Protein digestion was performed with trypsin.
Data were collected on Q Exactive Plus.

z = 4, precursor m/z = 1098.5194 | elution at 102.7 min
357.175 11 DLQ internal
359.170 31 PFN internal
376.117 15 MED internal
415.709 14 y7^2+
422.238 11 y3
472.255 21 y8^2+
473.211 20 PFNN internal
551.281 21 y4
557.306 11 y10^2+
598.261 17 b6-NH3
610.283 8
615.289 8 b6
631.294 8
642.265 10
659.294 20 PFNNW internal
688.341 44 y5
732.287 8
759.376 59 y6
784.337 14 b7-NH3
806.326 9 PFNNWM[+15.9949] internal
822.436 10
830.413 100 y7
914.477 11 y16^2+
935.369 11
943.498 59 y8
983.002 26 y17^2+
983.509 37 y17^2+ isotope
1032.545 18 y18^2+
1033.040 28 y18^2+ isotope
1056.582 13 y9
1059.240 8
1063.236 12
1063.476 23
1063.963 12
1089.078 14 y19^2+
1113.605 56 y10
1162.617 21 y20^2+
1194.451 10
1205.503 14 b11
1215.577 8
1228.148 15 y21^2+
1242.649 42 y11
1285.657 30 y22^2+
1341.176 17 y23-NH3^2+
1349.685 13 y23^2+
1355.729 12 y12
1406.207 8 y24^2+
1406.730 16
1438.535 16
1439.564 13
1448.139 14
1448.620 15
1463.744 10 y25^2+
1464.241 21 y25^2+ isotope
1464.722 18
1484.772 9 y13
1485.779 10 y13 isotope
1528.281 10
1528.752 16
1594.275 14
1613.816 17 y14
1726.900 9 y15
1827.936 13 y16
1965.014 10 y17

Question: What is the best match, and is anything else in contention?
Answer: {"AAPFNNWM[+15.9949]EGAMEDLQDMFIVHTIEEIEGLIAAHEQFK": "90%", "AAPFNNWMEGAM[+15.9949]EDLQDMFIVHTIEEIEGLIAAHEQFK": "5%"}
The doubt is over which residue is modified.